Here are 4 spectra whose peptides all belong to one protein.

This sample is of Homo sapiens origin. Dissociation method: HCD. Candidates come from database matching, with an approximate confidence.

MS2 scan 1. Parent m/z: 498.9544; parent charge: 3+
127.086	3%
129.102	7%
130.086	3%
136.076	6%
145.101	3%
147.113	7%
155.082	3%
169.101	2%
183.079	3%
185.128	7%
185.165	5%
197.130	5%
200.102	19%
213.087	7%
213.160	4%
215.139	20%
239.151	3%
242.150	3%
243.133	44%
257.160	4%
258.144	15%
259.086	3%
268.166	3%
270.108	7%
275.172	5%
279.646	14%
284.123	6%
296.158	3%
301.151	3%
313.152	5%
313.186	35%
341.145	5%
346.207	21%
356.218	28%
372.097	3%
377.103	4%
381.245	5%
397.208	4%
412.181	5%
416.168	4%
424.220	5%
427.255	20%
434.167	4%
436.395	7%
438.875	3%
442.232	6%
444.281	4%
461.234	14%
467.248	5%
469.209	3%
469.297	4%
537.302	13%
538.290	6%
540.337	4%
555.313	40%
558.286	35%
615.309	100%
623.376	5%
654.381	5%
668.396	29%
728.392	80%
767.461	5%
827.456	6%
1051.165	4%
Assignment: LEIAQIVLGPDAQK
Chance of being right: 99%
Other possibilities: n/a
Fragment matches:
ion	m/z
y1 +K	147.11
y2 +Q	275.17
y3 +A	346.21
y4 +D	461.23
y5 +P	558.29
y5++	279.65
y6 +G	615.31
y7 +L	728.39
y8 +V	827.46
b2 +LE	243.13
b3 +I	356.22
b4 +A	427.26
b5 +Q	555.31
b6 +I	668.40
b7 +V	767.46
y1-H2O	129.10
y1-NH3	130.09
y2-H2O	257.16
y2-NH3	258.14
b5-H2O	537.30
b5-NH3	538.29
a2	215.14
internal GP-CO	127.09
internal GP	155.08
internal IA	185.13
internal IV-CO	185.17
internal AQ	200.10
internal PD	213.09
internal IV	213.16
internal QI	242.15
internal LGP	268.17
internal GPD	270.11
internal PDA	284.12
internal IAQ	313.19
internal GPDA	341.15
internal PDAQ	412.18
internal EIAQ	442.23

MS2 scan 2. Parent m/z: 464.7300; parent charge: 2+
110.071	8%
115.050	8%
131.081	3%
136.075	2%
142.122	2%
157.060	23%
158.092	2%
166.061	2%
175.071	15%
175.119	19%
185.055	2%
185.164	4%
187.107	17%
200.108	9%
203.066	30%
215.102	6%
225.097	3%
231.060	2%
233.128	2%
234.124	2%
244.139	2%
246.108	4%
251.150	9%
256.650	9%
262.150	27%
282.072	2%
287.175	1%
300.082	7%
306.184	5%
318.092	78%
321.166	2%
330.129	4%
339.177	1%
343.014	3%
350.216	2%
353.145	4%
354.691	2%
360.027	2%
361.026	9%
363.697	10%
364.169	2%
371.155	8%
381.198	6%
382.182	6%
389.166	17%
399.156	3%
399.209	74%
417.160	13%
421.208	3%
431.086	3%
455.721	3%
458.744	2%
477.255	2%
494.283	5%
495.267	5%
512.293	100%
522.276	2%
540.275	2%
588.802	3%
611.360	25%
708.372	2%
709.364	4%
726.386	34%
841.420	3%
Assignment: SDDVIHSR
Chance of being right: 90%
Other possibilities: n/a
Fragment matches:
ion	m/z
y1 +R	175.12
y2 +S	262.15
y3 +H	399.21
y4 +I	512.29
y4++	256.65
y5 +V	611.36
y5++	306.18
y6 +D	726.39
y6++	363.70
y7 +D	841.42
y7++	421.21
b2 +SD	203.07
b3 +D	318.09
b4 +V	417.16
y1-NH3	158.09
y2-H2O	244.14
y3-H2O	381.20
y3-NH3	382.18
y4-H2O	494.28
y4-NH3	495.27
y6-H2O	708.37
y6-NH3	709.36
y6-H2O++	354.69
b2-H2O	185.06
b3-H2O	300.08
a2	175.07
a4	389.17
precursor-H2O++	455.72
internal DV-CO	187.11
internal DV	215.10
internal HS	225.10
internal DD	231.06
internal IH	251.15
internal DDV	330.13
internal VIH	350.22
Imm-H	110.07

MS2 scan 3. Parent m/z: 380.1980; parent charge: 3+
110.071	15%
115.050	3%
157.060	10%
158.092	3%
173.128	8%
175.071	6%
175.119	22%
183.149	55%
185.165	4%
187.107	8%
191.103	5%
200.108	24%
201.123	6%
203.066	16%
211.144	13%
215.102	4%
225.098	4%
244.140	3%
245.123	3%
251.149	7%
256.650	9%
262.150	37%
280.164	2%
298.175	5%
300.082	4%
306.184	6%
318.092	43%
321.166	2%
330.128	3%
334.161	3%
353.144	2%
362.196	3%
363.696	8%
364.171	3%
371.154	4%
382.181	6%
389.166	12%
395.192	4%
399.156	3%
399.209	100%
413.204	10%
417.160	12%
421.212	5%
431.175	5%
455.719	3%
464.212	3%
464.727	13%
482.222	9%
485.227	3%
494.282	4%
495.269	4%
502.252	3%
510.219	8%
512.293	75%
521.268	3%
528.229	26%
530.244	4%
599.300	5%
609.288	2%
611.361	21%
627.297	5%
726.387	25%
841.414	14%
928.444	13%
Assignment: PLSDDVIHSR
Chance of being right: 99%
Other possibilities: n/a
Fragment matches:
ion	m/z
y1 +R	175.12
y2 +S	262.15
y3 +H	399.21
y3++	200.11
y4 +I	512.29
y4++	256.65
y5 +V	611.36
y5++	306.18
y6 +D	726.39
y6++	363.70
y7 +D	841.41
y7++	421.21
y8 +S	928.44
y8++	464.73
y9++ +L	521.27
b2 +PL	211.14
b3 +S	298.18
b4 +D	413.20
b5 +D	528.23
b6 +V	627.30
y1-NH3	158.09
y2-H2O	244.14
y2-NH3	245.12
y3-NH3	382.18
y3-H2O++	191.10
y4-H2O	494.28
y4-NH3	495.27
y8-H2O++	455.72
b3-H2O	280.16
b4-H2O	395.19
b5-H2O	510.22
b6-H2O	609.29
a2	183.15
a6	599.30
internal LS-CO	173.13
internal SD-CO	175.07
internal DV-CO	187.11
internal LS	201.12
internal SD	203.07
internal DV	215.10
internal HS	225.10
internal IH	251.15
internal SDD-H2O	300.08
internal SDD	318.09
internal DDV	330.13
internal SDDV	417.16
internal LSDD	431.18
Imm-H	110.07

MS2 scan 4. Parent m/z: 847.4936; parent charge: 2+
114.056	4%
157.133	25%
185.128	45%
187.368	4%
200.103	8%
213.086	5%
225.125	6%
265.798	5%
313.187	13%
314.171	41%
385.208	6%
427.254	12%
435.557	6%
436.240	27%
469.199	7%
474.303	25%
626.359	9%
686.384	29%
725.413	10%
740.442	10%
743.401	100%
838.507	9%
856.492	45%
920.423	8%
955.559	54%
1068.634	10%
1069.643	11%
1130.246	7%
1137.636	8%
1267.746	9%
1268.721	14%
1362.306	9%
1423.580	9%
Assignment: ALEIAQIVLGPDAQKK
Chance of being right: 99%
Other possibilities: n/a
Fragment matches:
ion	m/z
y4	474.30
y6 +PD	686.38
y7 +G	743.40
y8 +L	856.49
y9 +V	955.56
y10 +I	1068.63
y12 +AQ	1267.75
b2 +AL	185.13
b3 +E	314.17
b4 +I	427.25
b6 +AQ	626.36
b8 +IV	838.51
a2	157.13
internal AQ	200.10
internal PD	213.09
internal IAQ	313.19
y10 M+1	1069.64

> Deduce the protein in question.
Protein FAM200C (FAM200C, Q8IZ13).

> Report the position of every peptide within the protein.
ALEIAQIVLGPDAQKK (120-135), LEIAQIVLGPDAQK (121-134), PLSDDVIHSR (140-149), SDDVIHSR (142-149).

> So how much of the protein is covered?
26/594 residues (4%).